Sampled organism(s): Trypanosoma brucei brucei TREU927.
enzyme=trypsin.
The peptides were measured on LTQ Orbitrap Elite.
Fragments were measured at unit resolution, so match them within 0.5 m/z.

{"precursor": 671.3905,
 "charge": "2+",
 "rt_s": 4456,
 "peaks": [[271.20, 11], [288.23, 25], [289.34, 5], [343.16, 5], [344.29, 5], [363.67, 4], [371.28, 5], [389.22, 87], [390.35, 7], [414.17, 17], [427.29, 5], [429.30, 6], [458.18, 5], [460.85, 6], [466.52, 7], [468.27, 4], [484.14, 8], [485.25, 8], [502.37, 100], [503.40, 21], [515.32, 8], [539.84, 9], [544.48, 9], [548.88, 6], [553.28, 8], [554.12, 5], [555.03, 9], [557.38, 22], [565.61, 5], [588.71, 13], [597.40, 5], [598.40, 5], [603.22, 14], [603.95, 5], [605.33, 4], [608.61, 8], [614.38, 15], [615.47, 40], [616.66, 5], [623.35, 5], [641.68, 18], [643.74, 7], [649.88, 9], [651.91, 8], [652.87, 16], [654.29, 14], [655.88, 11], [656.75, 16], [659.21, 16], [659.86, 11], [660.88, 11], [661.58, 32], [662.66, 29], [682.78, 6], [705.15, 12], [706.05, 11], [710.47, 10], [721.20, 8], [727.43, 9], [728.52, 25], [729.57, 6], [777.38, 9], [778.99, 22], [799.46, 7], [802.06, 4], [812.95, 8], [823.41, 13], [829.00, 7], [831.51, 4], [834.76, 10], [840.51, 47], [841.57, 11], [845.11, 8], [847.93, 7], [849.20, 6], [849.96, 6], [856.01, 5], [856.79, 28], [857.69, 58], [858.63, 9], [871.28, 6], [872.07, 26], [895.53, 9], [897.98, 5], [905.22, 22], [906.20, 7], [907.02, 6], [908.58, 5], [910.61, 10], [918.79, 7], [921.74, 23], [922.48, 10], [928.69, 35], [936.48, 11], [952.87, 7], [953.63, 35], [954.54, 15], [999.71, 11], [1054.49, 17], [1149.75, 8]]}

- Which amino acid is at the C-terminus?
  That is arginine (R).

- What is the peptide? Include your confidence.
  DLNAAELLLTIR
Estimated probability: 0.99

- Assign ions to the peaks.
  502.37,y4
389.22,y3
857.69,y7
840.51,b8
615.47,y5
928.69,y8
953.63,b9
288.23,y2
728.52,y6
557.38,y10++
503.40,y4 13C
414.17,b4
1054.49,b10
614.38,b6
954.54,b9 13C
823.41,b8-NH3
936.48,b9-NH3
841.57,b8 13C
999.71,y9
271.20,y2-NH3
910.61,y8-H2O
710.47,b7-NH3 or y6-H2O
858.63,y7 13C
727.43,b7
1149.75,b11-H2O
390.35,y3 13C
729.57,y6 13C
343.16,b3
598.40,y5-NH3
616.66,y5 13C
371.28,y3-H2O
468.27,b5-NH3

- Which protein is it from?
  RNA-editing substrate-binding complex 6 protein domain-containing protein (Tb11.02.5390, Q384R6), residues 879 to 890.